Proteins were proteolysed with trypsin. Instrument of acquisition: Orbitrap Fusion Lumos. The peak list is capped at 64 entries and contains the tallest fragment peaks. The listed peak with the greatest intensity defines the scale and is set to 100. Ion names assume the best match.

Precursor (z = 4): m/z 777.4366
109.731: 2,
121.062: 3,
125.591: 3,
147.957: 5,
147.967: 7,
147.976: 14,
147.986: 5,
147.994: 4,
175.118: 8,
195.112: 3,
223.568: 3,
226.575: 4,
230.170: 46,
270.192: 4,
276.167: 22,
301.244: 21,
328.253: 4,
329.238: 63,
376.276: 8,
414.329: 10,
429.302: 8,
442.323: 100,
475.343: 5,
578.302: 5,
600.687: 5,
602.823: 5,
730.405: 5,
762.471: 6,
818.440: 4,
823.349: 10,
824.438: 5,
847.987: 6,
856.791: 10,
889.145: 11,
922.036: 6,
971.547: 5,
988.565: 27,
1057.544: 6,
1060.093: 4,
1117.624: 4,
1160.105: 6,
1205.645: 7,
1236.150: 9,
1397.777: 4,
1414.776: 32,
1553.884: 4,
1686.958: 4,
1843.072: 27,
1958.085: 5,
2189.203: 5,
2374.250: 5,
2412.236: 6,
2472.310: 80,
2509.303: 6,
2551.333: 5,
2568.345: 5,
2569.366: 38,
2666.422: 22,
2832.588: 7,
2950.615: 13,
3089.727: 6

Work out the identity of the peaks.
y1 = 175.118, y2 = 276.167, y4 = 762.471, y6 = 988.565, y7 = 1117.624, y8^2+ = 602.823, y10 = 1414.776, y12 = 1843.072, y12^2+ = 922.036, y13 = 1958.085, y17 = 2374.250, y18^2+ = 1236.150, y18^3+ = 824.438, y19 = 2568.345, y19^3+ = 856.791, y20^3+ = 889.145, b1 = 329.238, b2 = 442.323, b16^2+ = 1060.093, y6-NH3 = 971.547, y19-NH3 = 2551.333, a1 = 301.244, a2 = 414.329, int PP = 195.112, int AK[TMT6plex] = 429.302, whole tag = 230.170

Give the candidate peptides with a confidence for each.
[TMT6plex]-VIPPPGETEDAK[TMT6plex]PISEPEK[TMT6plex]ETR [0.99]

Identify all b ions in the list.
b1, b2 and b16.